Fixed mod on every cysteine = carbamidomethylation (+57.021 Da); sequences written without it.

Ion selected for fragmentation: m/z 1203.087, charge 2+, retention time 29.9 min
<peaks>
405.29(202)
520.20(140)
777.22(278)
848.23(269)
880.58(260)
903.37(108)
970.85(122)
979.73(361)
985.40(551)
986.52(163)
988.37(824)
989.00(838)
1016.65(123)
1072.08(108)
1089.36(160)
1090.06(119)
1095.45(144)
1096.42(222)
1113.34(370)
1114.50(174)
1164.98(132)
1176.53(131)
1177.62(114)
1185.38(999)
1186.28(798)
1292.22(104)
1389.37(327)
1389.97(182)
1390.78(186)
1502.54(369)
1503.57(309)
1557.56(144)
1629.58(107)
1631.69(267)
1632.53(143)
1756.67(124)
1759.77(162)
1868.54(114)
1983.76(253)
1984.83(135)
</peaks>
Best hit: NLSDSEKELYIQHAKEDETR
Confidence: firm
Modifications: none | Chemical formula: C101H161N29O39 | Explained intensity: 55% | Bond coverage: 11 of 19 | Source protein: Transcription factor A, mitochondrial (TFAM, Q00059) | Residues: 191-210 | Organism: Homo sapiens | Measured neutral mass: 2404.159 Da
Peak identities:
<peaks>
405.29(202) <unknown>
520.20(140) <y_4>
777.22(278) <y_6>
848.23(269) <y_7>
880.58(260) <y_14²⁺>
903.37(108) <b_8>
970.85(122) <unknown>
979.73(361) <unknown>
985.40(551) <y_8>
986.52(163) <y_8 isotope>
988.37(824) <y_16²⁺ or a_9>
989.00(838) <unknown>
1016.65(123) <unknown>
1072.08(108) <unknown>
1089.36(160) <y_18²⁺>
1090.06(119) <unknown>
1095.45(144) <y_9-H2O>
1096.42(222) <y_9-NH3>
1113.34(370) <y_9>
1114.50(174) <y_9 isotope>
1164.98(132) <unknown>
1176.53(131) <unknown>
1177.62(114) <unknown>
1185.38(999) <unknown>
1186.28(798) <unknown>
1292.22(104) <unknown>
1389.37(327) <y_11>
1389.97(182) <unknown>
1390.78(186) <unknown>
1502.54(369) <y_12>
1503.57(309) <y_12 isotope>
1557.56(144) <b_13>
1629.58(107) <unknown>
1631.69(267) <y_13>
1632.53(143) <y_13 isotope>
1756.67(124) <b_15>
1759.77(162) <y_14>
1868.54(114) <unknown>
1983.76(253) <b_17-NH3>
1984.83(135) <b_17-NH3 isotope>
</peaks>

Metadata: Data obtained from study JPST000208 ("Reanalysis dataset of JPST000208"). Sample origin: Homo sapiens. Experimental condition: material: cultured cells; health: colorectal cancer; mixed cell lines: SW480 (non-metastatic) and SW620 (metastatic). The digesting enzyme was trypsin. Instrument = LTQ Orbitrap Velos. Fragments were measured at unit resolution, so match them within 0.5 m/z.